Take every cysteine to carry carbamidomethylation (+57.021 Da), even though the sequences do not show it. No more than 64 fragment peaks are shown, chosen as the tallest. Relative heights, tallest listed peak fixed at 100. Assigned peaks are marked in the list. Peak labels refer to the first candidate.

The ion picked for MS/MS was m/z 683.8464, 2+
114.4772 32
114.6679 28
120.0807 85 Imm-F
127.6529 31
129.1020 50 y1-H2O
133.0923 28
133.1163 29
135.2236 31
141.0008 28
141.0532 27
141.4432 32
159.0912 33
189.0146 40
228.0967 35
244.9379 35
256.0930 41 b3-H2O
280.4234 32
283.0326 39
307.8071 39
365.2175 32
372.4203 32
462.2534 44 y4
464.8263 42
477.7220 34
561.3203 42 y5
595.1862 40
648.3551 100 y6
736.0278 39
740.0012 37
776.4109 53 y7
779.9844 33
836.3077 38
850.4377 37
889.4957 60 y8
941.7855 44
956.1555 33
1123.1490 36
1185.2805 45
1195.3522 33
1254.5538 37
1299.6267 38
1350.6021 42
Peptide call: DGTGFLQSVLSDK
Chance of being right: 0.90
Modified residues: none
Precursor mass error: +0.5 ppm
Bond coverage: 5 of 12
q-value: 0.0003
Observed mass: 1365.678 Da

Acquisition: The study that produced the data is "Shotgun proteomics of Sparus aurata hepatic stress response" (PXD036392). Organism of origin: Sparus aurata. Sample conditions: material: liver; trial: net handling; time: 45 days. Digest: trypsin. Acquisition was done on Q Exactive.